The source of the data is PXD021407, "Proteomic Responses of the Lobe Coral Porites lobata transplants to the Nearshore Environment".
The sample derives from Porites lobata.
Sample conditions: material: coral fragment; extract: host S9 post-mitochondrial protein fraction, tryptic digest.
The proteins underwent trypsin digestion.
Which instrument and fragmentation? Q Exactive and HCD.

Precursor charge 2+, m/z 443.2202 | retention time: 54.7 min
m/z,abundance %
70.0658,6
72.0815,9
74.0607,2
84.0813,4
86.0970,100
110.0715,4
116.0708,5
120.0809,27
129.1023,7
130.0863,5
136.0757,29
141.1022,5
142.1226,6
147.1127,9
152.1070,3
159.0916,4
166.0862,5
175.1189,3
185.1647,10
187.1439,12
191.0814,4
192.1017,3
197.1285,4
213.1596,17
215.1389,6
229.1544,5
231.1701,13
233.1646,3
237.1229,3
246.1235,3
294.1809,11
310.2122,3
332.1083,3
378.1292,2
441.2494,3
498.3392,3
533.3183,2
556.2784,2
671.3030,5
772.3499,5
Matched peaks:
147.1127  y1
294.1809  y2
441.2494  y3
556.2784  y4
671.3030  y5
772.3499  y6
215.1389  b2
129.1023  y1-H2O
130.0863  y1-NH3
197.1285  b2-H2O
187.1439  a2
332.1083  TDD internal
378.1292  DDF internal
74.0607  T immonium
84.0813  K-NH3 immonium
86.0970  L/I immonium
120.0809  F immonium
Peptide candidates:
- LTDDFFK | 0.99
Mods: none
Molecular formula: C42H60N8O13
Theoretical neutral mass: 884.4280 Da
Mass error: -2.4 ppm
Backbone bonds with an ion: 6 of 6
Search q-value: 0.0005
Source protein: Large ribosomal subunit protein eL6 (PLOB_00047455, A0ABN8PW50)
Neutral mass: 884.426 Da